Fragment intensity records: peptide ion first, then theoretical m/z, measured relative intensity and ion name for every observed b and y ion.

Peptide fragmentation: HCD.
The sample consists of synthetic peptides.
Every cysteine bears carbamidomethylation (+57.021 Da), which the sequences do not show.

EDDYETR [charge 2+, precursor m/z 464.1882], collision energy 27
175.119 16 y1
245.077 6 b2
276.167 72 y2
284.640 7 y4++
342.153 3 y5++
360.104 3 b3
405.209 100 y3
568.273 41 y4
683.299 42 y5
798.326 12 y6

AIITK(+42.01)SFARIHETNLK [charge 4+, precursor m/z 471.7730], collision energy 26
147.113 4 y1
185.128 21 b2
439.242 1 y11+++
475.287 2 y4
495.944 14 y12+++
505.791 2 y8++
529.626 64 y13+++
541.309 5 y9++
567.321 100 y14+++
604.330 3 y5
605.016 3 y15+++
614.844 9 y10++
658.359 47 y11++
741.389 1 y6
743.412 47 y12++
793.936 50 y13++

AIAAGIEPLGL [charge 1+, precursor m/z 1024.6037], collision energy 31
132.102 2 y1
185.128 5 b2
189.123 6 y2
256.166 18 b3
302.207 14 y3
327.203 11 b4
384.224 46 b5
399.260 100 y4
497.308 21 b6
528.303 18 y5
626.351 14 b7
723.404 6 b8
769.445 4 y8
836.488 3 b9
893.509 5 b10

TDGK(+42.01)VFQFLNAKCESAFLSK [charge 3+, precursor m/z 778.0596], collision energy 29
147.113 6 y1
217.082 24 b2
234.145 23 y2
274.103 3 b3
347.229 10 y3
444.209 42 b4
494.297 7 y4
535.271 4 y9++
543.277 11 b5
565.334 1 y5
570.790 4 y10++
627.811 10 y11++
652.366 7 y6
684.353 10 y12++
690.346 3 b6
757.887 25 y13++
781.409 5 y7
818.404 1 b7
821.917 19 y14++
895.451 100 y15++
941.440 17 y8
944.985 74 y16++
965.473 2 b8
1030.038 7 y17++
1050.017 1 b18++
1058.548 23 y18++
1069.535 10 y9
1116.062 3 y19++
1140.572 9 y10
1254.615 12 y11
1367.699 6 y12
1514.767 6 y13

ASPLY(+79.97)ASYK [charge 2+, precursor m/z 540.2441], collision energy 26
147.113 2 y1
159.076 3 b2
461.210 100 y7++
504.726 4 y8++
711.275 5 y5
824.359 4 y6
921.412 9 y7

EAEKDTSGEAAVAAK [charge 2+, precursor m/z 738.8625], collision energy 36
147.113 66 y1
201.087 47 b2
218.150 78 y2
289.187 100 y3
330.130 10 b3
388.255 42 y4
459.293 15 y5
474.201 17 b9++
509.720 32 b10++
530.330 23 y6
545.238 18 b11++
573.251 17 b5
574.301 27 y12++
638.823 8 y13++
716.394 28 y8
803.426 37 y9
904.473 51 y10
947.395 12 b9
1018.432 17 b10
1019.500 89 y11
1089.469 36 b11
1147.595 12 y12

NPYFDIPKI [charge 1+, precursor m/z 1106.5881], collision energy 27
212.103 9 b2
357.250 47 y3
375.166 23 b3
470.334 16 y4
522.235 16 b4
585.361 10 y5
637.262 98 b5
750.346 100 b6
895.492 11 y7
992.545 16 y8

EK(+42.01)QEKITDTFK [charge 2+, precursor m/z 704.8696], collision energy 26
147.113 56 y1
294.181 43 y2
300.155 46 b2
395.229 100 y3
428.214 16 b3
510.256 18 y4
555.295 18 y9++
557.257 14 b4
558.283 12 b9++
611.304 54 y5
631.817 5 b10++
640.348 72 y10++
685.352 4 b5
724.388 45 y6
798.436 26 b6
852.483 48 y7
899.483 7 b7
981.525 55 y8
1014.510 63 b8
1109.584 71 y9
1115.558 19 b9
1262.626 21 b10

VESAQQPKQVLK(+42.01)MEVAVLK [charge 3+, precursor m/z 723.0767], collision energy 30
147.113 10 y1
229.118 39 b2
260.197 14 y2
316.150 9 b3
359.265 5 y3
387.187 3 b4
430.302 9 y4
480.283 5 y8++
498.759 4 b9++
515.246 3 b5
529.371 9 y5
536.825 4 y9++
548.293 3 b10++
643.305 6 b6
658.413 13 y6
689.888 4 b12++
714.436 5 y12++
755.408 5 b13++
762.963 36 y13++
789.454 33 y7
819.930 3 b14++
826.992 6 y14++
868.452 3 b8
891.021 7 y15++
926.540 15 y16++
959.559 24 y8
970.056 100 y17++
996.511 9 b9
1034.577 24 y18++
1072.643 14 y9
1095.579 7 b10
1171.712 5 y10
1208.663 5 b11
1299.771 5 y11
1378.769 1 b12
1524.918 7 y13